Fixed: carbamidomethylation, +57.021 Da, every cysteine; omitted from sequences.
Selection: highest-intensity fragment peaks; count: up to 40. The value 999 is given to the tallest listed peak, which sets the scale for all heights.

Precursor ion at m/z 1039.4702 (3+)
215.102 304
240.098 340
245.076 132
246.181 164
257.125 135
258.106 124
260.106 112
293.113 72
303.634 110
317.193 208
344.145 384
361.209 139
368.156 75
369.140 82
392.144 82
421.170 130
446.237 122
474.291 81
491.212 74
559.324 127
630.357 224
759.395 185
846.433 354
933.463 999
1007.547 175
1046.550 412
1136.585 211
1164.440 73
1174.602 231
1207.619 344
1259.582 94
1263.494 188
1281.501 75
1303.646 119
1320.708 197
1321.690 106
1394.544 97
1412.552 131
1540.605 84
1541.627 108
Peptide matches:
* EQEM[Oxidation]TEM[Oxidation]RDVMQQQLAEYQELLDVK 90%
Calculated mass: 3115.4148 Da | Explained intensity: 36% | Bond coverage: 11 of 24 | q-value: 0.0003 | Protein match: Lamin-B2 (LMNB2, Q03252) | Species: Homo sapiens | Observed mass: 3115.389 Da | Residues whose order the peaks leave open: E1-Q2, E3-V10, Y18-L21, V24-K25
What each peak is: 1207.619 (y(10)); 240.098 (b(2)-H2O); 1136.585 (y(9)); 1320.708 (y(11)); 1263.494 (b(10)-H2O); 1007.547 (y(8)); 246.181 (y(2)); 361.209 (y(3)); 1412.552 (b(11)); 421.170 (internal-EYQ); 258.106 (b(2)); 1394.544 (b(11)-H2O); 1540.605 (b(12)); 369.140 (b(3)-H2O); 474.291 (y(4)); 1281.501 (b(10)); 1164.440 (b(9)-H2O)

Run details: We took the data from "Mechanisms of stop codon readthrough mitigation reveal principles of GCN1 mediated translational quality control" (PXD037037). Species in the dataset: Caenorhabditis elegans and Homo sapiens. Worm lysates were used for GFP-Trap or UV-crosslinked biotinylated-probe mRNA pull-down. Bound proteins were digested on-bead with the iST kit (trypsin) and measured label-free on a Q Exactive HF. The sample was digested using trypsin. MS instrument: Q Exactive HF | fragmentation: HCD.